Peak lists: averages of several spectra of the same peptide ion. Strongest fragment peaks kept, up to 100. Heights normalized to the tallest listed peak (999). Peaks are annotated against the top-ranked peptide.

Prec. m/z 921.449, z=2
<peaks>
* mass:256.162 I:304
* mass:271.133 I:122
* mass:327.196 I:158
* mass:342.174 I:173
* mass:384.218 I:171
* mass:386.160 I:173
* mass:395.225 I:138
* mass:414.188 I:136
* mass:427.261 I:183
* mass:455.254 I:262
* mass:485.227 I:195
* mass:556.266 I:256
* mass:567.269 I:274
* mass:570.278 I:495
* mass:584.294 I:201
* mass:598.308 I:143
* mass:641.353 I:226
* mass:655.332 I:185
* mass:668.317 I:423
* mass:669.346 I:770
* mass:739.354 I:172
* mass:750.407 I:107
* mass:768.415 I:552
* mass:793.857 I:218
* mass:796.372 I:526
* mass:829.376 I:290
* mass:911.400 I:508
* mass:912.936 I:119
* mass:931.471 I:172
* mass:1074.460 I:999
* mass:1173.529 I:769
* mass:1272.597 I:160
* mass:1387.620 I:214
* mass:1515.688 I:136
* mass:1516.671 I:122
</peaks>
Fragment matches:
b3 256.16
int(AAGA) 271.13
b4 327.20
b5 384.22
y3 395.23
a6 427.26
b6 455.25
y5 567.27
b7 570.28
a8 641.35
y6 668.32
b8 669.35
y7 739.35
b9-18 750.41
b9 768.42
y16^2 793.86
y8 796.37
y17^2 829.38
y9 911.40
parent-17^2 912.94
b10 931.47
y10 1074.46
y11 1173.53
y12 1272.60
y13 1387.62
y15 1515.69
y15 M+1 1516.67
Leading candidate: AIAAGADVVYDGATGDFTK
Match probability: 0.99
Chemical formula: C81H124N20O29; Calculated monoisotopic mass: 1840.8843 Da; Order not shown by the fragments: A1-I2, G15-D16, F17-K19

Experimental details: The specimen is from Zea mays. The experiment used CID for fragmentation.